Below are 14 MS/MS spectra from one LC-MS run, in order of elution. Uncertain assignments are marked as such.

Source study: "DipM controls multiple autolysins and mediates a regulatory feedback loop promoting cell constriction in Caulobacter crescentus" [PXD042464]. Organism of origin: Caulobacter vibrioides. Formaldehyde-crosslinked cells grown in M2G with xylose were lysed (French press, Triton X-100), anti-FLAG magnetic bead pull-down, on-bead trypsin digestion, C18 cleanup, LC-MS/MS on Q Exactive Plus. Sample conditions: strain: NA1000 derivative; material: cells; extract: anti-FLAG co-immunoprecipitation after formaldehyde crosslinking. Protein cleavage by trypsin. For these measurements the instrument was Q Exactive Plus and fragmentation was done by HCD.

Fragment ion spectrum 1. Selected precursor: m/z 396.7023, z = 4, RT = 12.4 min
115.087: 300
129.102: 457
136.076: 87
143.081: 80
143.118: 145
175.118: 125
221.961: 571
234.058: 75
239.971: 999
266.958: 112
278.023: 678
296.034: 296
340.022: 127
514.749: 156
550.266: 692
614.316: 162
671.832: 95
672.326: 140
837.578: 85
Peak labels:
| m/z | ion |
|---|---|
| 175.118 | y1 |
| 514.749 | y8++ |
| 550.266 | y9++ |
| 614.316 | y10++ |
| 671.832 | y11++ |
| 143.081 | b2 |
| 115.087 | a2 |
| 136.076 | Imm-Y |
Suggested sequence: AAVDKAGQYAYRDR (strong)
Mods: none

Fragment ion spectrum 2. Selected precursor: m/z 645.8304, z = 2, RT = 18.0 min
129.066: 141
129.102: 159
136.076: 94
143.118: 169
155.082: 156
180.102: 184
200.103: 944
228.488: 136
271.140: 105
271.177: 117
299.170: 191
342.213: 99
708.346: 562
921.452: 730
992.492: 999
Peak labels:
| m/z | ion |
|---|---|
| 921.452 | y8 |
| 992.492 | y9 |
| 299.170 | b4 |
| 143.118 | a2 |
| 271.177 | a4 |
| 129.066 | int(AG) |
| 200.103 | int(AGA) |
Suggested sequence: AVAGARAAFEDGR (weak)

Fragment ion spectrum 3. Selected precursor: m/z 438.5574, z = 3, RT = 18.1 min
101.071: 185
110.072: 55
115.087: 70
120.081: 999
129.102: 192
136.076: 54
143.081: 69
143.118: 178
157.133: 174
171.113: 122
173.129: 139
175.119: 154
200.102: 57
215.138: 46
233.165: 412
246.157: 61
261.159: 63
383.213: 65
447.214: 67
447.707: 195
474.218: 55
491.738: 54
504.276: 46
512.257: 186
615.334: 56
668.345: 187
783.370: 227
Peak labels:
| m/z | ion |
|---|---|
| 175.119 | y1 |
| 246.157 | y2 |
| 383.213 | y3 |
| 512.257 | y4 |
| 668.345 | y6 |
| 783.370 | y7 |
| 491.738 | y9++ |
| 261.159 | b2 |
| 447.214 | y8-H2O++ |
| 447.707 | y8-NH3++ |
| 233.165 | a2 |
| 115.087 | int(AA-CO) |
| 143.081 | int(AA) |
| 200.102 | int(AQ) |
| 101.071 | Imm-Q |
| 110.072 | Imm-H |
| 120.081 | Imm-F |
Suggested sequence: FLAAQDGVEHAR (very strong)
Mods: none

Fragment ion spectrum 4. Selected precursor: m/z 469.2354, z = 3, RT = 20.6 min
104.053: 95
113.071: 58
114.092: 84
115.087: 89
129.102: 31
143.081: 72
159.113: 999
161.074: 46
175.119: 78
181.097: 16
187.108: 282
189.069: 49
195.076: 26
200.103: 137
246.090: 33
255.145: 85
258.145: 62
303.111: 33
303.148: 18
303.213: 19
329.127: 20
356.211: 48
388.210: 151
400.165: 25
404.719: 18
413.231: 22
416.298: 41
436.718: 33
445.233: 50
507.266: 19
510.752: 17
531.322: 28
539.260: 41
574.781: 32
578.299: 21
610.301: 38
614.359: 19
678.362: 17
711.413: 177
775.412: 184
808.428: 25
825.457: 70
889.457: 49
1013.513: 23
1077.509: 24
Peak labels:
| m/z | ion |
|---|---|
| 175.119 | y1 |
| 303.213 | y2 |
| 416.298 | y3 |
| 531.322 | y4 |
| 678.362 | y5 |
| 775.412 | y6 |
| 388.210 | y6++ |
| 889.457 | y7 |
| 445.233 | y7++ |
| 510.752 | y8++ |
| 1077.509 | y9 |
| 539.260 | y9++ |
| 574.781 | y10++ |
| 610.301 | y11++ |
| 187.108 | b2 |
| 258.145 | b3 |
| 614.359 | y5-CH4SO |
| 711.413 | y6-CH4SO |
| 356.211 | y6-CH4SO++ |
| 825.457 | y7-CH4SO |
| 413.231 | y7-CH4SO++ |
| 436.718 | y7-NH3++ |
| 1013.513 | y9-CH4SO |
| 507.266 | y9-CH4SO++ |
| 578.299 | y11-CH4SO++ |
| 159.113 | a2 |
| 115.087 | int(AA-CO) |
| 143.081 | int(AA) |
| 161.074 | int(GM-CO) |
| 189.069 | int(GM) |
| 200.103 | int(AAG) |
| 246.090 | int(MN) |
| 303.111 | int(GMN) |
| 400.165 | int(GMNP) |
| 104.053 | Imm-M |
Suggested sequence: SVAAGMNPM[Oxidation]DLKR (very strong)
Mods: oxidation on M9

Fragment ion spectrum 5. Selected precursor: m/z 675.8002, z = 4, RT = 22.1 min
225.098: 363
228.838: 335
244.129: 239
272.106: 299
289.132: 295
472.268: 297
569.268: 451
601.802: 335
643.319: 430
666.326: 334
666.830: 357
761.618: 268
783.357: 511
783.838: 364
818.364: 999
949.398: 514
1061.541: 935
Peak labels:
| m/z | ion |
|---|---|
| 818.364 | y6 |
| 949.398 | y7 |
| 225.098 | b2 |
| 601.802 | b12++ |
| 783.357 | b15++ |
| 643.319 | b13-H2O++ |
| 244.129 | int(AAT) |
Suggested sequence: SHKIGEVHDGAATM[Oxidation]DWMEQEQER (weak)

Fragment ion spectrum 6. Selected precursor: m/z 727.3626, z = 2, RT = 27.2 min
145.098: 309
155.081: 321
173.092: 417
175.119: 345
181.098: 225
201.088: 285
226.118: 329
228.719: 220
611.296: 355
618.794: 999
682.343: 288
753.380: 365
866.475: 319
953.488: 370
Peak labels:
| m/z | ion |
|---|---|
| 611.296 | y5 |
| 682.343 | y6 |
| 753.380 | y7 |
| 866.475 | y8 |
| 953.488 | y9 |
| 173.092 | b2 |
| 155.081 | b2-H2O |
| 226.118 | b3-H2O |
| 145.098 | a2 |
| 201.088 | int(AE) |
Suggested sequence: ATAEQSLAAYETAK (strong)
Mods: none

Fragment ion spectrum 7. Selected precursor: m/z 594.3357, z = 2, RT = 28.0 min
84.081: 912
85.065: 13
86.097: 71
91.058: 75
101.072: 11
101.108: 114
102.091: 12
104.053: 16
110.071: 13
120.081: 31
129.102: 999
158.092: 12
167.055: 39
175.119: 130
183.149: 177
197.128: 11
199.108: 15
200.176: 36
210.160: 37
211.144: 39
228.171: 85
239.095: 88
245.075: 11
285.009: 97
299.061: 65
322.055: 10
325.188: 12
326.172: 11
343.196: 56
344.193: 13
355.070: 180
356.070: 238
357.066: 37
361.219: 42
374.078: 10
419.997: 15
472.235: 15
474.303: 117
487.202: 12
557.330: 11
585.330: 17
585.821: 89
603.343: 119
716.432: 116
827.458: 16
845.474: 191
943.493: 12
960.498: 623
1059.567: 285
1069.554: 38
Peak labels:
| m/z | ion |
|---|---|
| 175.119 | y1 |
| 361.219 | y3 |
| 474.303 | y4 |
| 603.343 | y5 |
| 716.432 | y6 |
| 845.474 | y7 |
| 960.498 | y8 |
| 1059.567 | y9 |
| 228.171 | b2 |
| 343.196 | b3 |
| 472.235 | b4 |
| 585.330 | b5 |
| 827.458 | b7 |
| 158.092 | y1-NH3 |
| 344.193 | y3-NH3 |
| 210.160 | b2-H2O |
| 211.144 | b2-NH3 |
| 325.188 | b3-H2O |
| 326.172 | b3-NH3 |
| 101.108 | a1 |
| 200.176 | a2 |
| 557.330 | a5 |
| 585.821 | precursor-NH3++ |
| 245.075 | int(DE) |
| 487.202 | int(DELE) |
| 84.081 | Imm-K-NH3 |
| 86.097 | Imm-L/I |
Suggested sequence: KVDELELSVR (very strong)
Mods: none

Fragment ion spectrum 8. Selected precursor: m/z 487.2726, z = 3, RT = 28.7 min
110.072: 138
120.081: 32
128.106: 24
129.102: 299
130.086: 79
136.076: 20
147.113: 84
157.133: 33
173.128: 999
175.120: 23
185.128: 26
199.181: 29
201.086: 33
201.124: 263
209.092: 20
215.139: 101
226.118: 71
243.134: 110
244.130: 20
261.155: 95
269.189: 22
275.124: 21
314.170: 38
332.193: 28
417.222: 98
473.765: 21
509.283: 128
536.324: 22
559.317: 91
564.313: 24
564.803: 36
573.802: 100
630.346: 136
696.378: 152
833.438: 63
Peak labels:
| m/z | ion |
|---|---|
| 147.113 | y1 |
| 261.155 | y2 |
| 332.193 | y3 |
| 559.317 | y6 |
| 696.378 | y7 |
| 833.438 | y8 |
| 417.222 | y8++ |
| 473.765 | y9++ |
| 509.283 | y10++ |
| 573.802 | y11++ |
| 630.346 | y12++ |
| 201.124 | b2 |
| 129.102 | y1-H2O |
| 130.086 | y1-NH3 |
| 244.130 | y2-NH3 |
| 173.128 | a2 |
| 157.133 | int(AL-CO) |
| 185.128 | int(AL) |
| 201.086 | int(EA) |
| 215.139 | int(IE-CO) |
| 243.134 | int(IE) |
| 275.124 | int(HH) |
| 314.170 | int(IEA) |
| 110.072 | Imm-H |
Suggested sequence: SLIEALHHGGLANK (very strong)
Mods: none

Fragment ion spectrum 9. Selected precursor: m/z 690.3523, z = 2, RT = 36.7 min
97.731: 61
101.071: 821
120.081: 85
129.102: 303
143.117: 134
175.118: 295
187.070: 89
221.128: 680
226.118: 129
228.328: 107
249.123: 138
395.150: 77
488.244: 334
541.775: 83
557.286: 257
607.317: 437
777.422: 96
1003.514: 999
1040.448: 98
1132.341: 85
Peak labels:
| m/z | ion |
|---|---|
| 175.118 | y1 |
| 607.317 | y5 |
| 777.422 | y7 |
| 1003.514 | y9 |
| 249.123 | b2 |
| 557.286 | y10-H2O++ |
| 221.128 | a2 |
| 187.070 | int(EG) |
| 226.118 | int(QP) |
| 101.071 | Imm-Q |
| 120.081 | Imm-F |
Suggested sequence: TFQPEGLPAYTR (strong)
Mods: none

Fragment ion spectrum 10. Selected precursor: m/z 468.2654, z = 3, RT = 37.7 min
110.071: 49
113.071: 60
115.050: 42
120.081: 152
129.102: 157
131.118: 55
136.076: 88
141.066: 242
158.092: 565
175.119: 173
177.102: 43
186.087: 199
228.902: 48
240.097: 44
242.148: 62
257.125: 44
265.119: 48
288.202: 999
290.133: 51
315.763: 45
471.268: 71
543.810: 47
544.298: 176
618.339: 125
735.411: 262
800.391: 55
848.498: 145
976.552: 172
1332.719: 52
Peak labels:
| m/z | ion |
|---|---|
| 175.119 | y1 |
| 288.202 | y2 |
| 735.411 | y6 |
| 848.498 | y7 |
| 976.552 | y8 |
| 186.087 | b2 |
| 543.810 | y9-H2O++ |
| 544.298 | y9-NH3++ |
| 158.092 | a2 |
| 242.148 | int(LQ) |
| 257.125 | int(QQ) |
| 120.081 | Imm-F |
Suggested sequence: NALQQIGFKDIR (very strong)
Mods: none

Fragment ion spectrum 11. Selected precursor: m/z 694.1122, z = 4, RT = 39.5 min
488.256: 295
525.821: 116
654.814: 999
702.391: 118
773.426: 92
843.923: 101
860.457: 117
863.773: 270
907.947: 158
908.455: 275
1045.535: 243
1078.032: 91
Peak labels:
| m/z | ion |
|---|---|
| 488.256 | y4 |
| 702.391 | y6 |
| 773.426 | y7 |
| 860.457 | y8 |
| 863.773 | y23+++ |
| 843.923 | b15++ |
| 907.947 | b16++ |
| 1078.032 | b20-H2O++ |
| 908.455 | b16++ isotope |
Suggested sequence: AITAEERDEAFRTPVQVSATLANQR (strong)
Mods: none

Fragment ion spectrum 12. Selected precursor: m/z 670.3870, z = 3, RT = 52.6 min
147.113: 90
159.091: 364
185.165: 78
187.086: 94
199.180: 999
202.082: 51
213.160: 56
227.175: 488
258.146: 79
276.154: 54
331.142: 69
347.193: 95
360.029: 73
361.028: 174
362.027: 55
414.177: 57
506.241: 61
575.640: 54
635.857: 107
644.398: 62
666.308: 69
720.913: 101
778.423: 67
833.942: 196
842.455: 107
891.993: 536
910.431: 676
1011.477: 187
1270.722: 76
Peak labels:
| m/z | ion |
|---|---|
| 147.113 | y1 |
| 276.154 | y2 |
| 347.193 | y3 |
| 644.398 | y6 |
| 1270.722 | y11 |
| 635.857 | y11++ |
| 720.913 | y13++ |
| 778.423 | y14++ |
| 842.455 | y15++ |
| 891.993 | y16++ |
| 227.175 | b2 |
| 258.146 | y2-H2O |
| 833.942 | y15-NH3++ |
| 199.180 | a2 |
| 185.165 | int(IV-CO) |
| 213.160 | int(IV) |
Suggested sequence: LIVQDGIHDKFVALLAEK (very strong)
Mods: none
Likely interfering peptide: SGWTPFDGFEAK [z=2] - b3 331.142, y6 666.308, y8 910.431, y9 1011.477

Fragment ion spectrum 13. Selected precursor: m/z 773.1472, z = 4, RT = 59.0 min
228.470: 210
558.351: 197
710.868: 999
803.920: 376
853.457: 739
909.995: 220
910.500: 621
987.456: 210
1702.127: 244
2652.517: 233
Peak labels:
| m/z | ion |
|---|---|
| 558.351 | y4 |
| 710.868 | y11++ |
| 803.920 | y13++ |
| 853.457 | y14++ |
| 909.995 | y15++ |
| 987.456 | b11 |
Suggested sequence: GAVDADGKTGDGAGVLVSVPQDFFIDQVRR (weak)

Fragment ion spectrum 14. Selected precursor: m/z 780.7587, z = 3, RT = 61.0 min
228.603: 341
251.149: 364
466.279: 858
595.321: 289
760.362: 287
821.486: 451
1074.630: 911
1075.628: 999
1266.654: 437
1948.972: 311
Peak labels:
| m/z | ion |
|---|---|
| 466.279 | y4 |
| 595.321 | y5 |
| 821.486 | y7 |
| 1074.630 | y10 |
| 251.149 | b2 |
| 1266.654 | b12 |
| 1075.628 | y10 isotope |
Suggested sequence: HLPVTFGLDASQPGVLIEPPRP (weak)